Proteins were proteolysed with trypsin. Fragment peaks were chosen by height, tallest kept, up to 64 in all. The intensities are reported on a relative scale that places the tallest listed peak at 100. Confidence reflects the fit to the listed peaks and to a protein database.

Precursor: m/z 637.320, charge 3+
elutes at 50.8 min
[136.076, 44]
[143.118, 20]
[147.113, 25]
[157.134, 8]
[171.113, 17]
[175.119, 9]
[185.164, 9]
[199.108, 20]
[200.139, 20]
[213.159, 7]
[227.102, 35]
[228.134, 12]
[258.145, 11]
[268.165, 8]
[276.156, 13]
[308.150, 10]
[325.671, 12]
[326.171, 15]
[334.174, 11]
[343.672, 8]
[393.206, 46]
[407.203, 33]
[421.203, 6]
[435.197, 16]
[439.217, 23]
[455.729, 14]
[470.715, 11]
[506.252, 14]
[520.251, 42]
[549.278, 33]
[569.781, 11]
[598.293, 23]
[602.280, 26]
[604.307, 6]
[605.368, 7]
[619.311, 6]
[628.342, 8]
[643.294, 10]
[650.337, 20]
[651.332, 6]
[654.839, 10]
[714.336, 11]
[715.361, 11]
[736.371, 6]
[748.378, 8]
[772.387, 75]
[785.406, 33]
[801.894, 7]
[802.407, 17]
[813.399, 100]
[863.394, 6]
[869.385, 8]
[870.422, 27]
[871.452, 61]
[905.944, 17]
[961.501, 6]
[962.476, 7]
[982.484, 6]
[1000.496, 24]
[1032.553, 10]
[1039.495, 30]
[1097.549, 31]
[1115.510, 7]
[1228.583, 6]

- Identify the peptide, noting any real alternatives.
  VAHREGYPEVGLYYEK (99%)

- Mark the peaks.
  Imm-Y 136.076 | a2 143.118 | y1 147.113 | b2 171.113 | internal-PE-CO 199.108 | internal-PE 227.102 | y2-H2O 258.145 | y2 276.156 | b6^2+ 325.671 | internal-PEV 326.171 | internal-GLY 334.174 | b7^2+ 407.203 | y3-H2O 421.203 | y3 439.217 | b8^2+ 455.729 | b9^2+ 520.251 | y9^2+ 549.278 | b10^2+ 569.781 | b11^2+ 598.293 | y4 602.280 | b6 650.337 | b12^2+ 654.839 | y5 715.361 | b13^2+ 736.371 | y6 772.387 | a7 785.406 | y13^2+ 801.894 | b7 813.399 | y14^2+ 870.422 | y7 871.452 | y15^2+ 905.944 | y8-H2O 982.484 | y8 1000.496 | b9 1039.495 | y9 1097.549